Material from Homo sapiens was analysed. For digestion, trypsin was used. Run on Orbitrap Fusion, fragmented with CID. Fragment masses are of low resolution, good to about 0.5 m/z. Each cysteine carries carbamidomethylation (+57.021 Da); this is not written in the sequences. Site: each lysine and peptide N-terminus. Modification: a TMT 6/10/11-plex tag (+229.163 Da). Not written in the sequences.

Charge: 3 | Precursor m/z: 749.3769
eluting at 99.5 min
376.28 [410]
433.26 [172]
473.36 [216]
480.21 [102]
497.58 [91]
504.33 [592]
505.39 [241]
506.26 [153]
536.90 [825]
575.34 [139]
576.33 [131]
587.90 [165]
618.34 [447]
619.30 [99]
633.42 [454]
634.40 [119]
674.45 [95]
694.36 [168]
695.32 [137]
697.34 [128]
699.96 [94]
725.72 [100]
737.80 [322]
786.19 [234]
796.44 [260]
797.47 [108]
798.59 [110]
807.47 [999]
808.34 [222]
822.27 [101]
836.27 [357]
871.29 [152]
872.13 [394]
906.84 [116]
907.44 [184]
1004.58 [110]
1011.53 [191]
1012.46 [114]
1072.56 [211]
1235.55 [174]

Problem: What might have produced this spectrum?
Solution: AM(ox)GPENNLYSQYEQK (almost certain)

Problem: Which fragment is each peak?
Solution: 807.47 b(12)^2+; 536.90 b(8)^2+; 504.33 y(2); 633.42 y(3); 618.34 b(9)^2+; 376.28 y(1); 872.13 b(13)^2+; 796.44 y(4); 505.39 y(2) 13C; 1072.56 b(8); 1011.53 y(6); 907.44 y(5)-NH3; 1235.55 b(9); 587.90 y(7)^2+; 871.29 y(12)^2+; 634.40 y(3) 13C; 1012.46 y(6) 13C; 798.59 b(12)-H2O^2+; 797.47 y(4) 13C; 480.21 b(7)^2+; 725.72 b(11)^2+

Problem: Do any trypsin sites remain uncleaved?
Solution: Zero missed sites.